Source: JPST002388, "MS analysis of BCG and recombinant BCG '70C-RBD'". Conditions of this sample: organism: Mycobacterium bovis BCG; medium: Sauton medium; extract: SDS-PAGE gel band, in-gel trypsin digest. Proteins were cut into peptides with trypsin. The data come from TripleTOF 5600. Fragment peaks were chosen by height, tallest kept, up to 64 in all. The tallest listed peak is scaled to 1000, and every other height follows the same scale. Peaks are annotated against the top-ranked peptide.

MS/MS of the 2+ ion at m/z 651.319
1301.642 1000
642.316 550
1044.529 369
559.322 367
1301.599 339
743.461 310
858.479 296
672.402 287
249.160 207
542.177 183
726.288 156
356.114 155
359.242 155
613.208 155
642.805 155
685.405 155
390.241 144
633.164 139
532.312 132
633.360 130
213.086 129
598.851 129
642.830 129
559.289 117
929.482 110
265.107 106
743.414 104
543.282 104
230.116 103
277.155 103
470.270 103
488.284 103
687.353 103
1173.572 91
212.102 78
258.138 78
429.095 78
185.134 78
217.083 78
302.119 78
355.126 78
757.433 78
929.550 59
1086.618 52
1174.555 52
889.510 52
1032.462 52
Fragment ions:
  359.24 y3 +IAR
  488.28 y4 +E
  559.32 y5 +A
  672.40 y6 +L
  858.48 y8 +DA
  1044.53 y10 +DA
  1173.57 y11 +E
  470.27 y4-H2O
  355.13 b3-H2O
  356.11 b3-NH3
  542.18 b5-NH3
  613.21 b6-NH3
  726.29 b7-NH3
  230.12 a2
  642.32 precursor-H2O++
  642.81 precursor-NH3++
  1301.64 precursor
Best candidate: QEDADALAEIAR [99%]
Mods: none
Monoisotopic mass: 1300.6259 Da
Bond coverage: 7 of 11
Order not shown by the fragments: D3-A4, D5-A6, I10-R12